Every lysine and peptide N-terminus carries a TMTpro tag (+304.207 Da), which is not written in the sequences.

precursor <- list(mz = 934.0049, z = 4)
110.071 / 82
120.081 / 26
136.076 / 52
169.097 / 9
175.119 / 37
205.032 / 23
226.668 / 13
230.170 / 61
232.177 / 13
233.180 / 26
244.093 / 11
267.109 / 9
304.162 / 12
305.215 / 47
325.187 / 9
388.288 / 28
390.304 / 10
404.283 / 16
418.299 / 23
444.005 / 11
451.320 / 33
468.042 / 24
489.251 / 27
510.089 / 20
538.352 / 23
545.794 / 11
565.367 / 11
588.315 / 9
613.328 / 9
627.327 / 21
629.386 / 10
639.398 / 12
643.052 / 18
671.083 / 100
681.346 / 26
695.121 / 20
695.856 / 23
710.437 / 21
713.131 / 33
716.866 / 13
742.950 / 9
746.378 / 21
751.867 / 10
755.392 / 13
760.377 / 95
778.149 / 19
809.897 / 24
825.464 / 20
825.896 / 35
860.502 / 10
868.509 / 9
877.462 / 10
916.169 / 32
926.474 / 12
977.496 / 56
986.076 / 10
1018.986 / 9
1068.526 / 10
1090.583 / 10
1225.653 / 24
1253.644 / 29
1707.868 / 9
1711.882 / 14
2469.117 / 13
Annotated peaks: 110.07 = imm H; 136.08 = imm Y; 267.11 = int HE; 305.22 = whole tag; 451.32 = y1; 489.25 = b6(2+); 538.35 = y2; 545.79 = b7(2+); 627.33 = b8(2+); 629.39 = y6(2+); 639.40 = y3; 695.86 = b9(2+); 710.44 = y4; 742.95 = y8(2+); 751.87 = b10-NH3(2+); 760.38 = b10(2+); 825.46 = y5; 825.90 = b11(2+); 977.50 = b6; 1018.99 = b15(2+); 1068.53 = b16(2+); 1090.58 = b7; 1225.65 = a8; 1253.64 = b8
Top candidate: TREGNDLYHEMIESGVINLKDATSK [near certain, 99%]
Molecular formula: C143[13C]21H269N37[15N]6O52S | Calculated monoisotopic mass: 3731.9974 Da | Precursor error: -1.9 ppm | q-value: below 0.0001 | Protein match: ATP synthase F(1) complex subunit beta, mitochondrial (ATP5F1B, P06576) | Position in protein: 240-264

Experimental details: This one is from Homo sapiens. Cleaved with trypsin. These are HCD spectra acquired on Orbitrap Exploris 480.